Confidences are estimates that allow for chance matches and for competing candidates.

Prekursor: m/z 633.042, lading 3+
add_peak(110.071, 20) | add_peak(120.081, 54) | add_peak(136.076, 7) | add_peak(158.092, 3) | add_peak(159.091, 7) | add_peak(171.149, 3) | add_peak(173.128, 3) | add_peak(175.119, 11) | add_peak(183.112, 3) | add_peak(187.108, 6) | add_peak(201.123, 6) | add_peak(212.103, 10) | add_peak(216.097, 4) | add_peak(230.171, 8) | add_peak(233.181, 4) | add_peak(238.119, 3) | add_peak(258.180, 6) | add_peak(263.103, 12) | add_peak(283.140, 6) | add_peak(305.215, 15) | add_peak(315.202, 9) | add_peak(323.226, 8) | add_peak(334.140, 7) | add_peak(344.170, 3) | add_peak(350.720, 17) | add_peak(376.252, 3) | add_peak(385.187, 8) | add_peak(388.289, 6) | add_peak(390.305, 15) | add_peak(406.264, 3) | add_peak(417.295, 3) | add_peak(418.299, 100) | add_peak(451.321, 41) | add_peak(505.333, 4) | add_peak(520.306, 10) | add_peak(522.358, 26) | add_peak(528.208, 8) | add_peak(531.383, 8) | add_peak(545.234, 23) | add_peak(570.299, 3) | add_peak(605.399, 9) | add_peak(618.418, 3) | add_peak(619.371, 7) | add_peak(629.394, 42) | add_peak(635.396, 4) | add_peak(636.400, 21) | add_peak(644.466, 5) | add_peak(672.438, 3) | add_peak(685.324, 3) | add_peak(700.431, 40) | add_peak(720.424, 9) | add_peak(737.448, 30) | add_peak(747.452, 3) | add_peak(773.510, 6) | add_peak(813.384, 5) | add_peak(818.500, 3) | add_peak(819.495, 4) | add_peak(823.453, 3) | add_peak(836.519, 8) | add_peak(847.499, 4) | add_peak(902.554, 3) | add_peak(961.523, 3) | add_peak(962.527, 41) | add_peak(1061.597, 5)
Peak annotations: 451.32: y1 +K[+304.2071], 522.36: y2 +A, 636.40: y3 +N, 737.45: y4 +T, 836.52: y5 +V, 418.30: b1 +[+304.2071]-I, 629.39: b3 +PN, 700.43: b4 +A, 847.50: b5 +F, 962.53: b6 +D, 1061.60: b7 +V, 505.33: y2-17, 619.37: y3-17, 720.42: y4-17, 818.50: y5-18, 819.50: y5-17, 390.31: a1, 672.44: a4, 173.13: int VT-28, 183.11: int VT-18, 201.12: int VT, 212.10: int PN, 216.10: int TN, 263.10: int FD, 283.14: int PNA, 334.14: int AFD, 545.23: int PNAFD, 120.08: Imm-F, 305.22: whole tag
ID: [+304.2071]-IPNAFDVVTNAK[+304.2071]
Confidence in the match: high, 99%
Molecular formula: C74[13C]14H143N17[15N]4O24; Calculated mass: 1896.0966 Da; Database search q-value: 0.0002; Source protein: Mitogen-activated protein kinase 7 (MAPK7, Q13164); Position in protein: 86-97; Organism: Homo sapiens; Neutral mass: 1896.104 Da

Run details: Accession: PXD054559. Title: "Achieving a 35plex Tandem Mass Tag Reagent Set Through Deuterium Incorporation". The sample is from Homo sapiens. Recorded for this sample: material: cells. Enzyme used for proteolysis: trypsin. Fragmentation technique: HCD.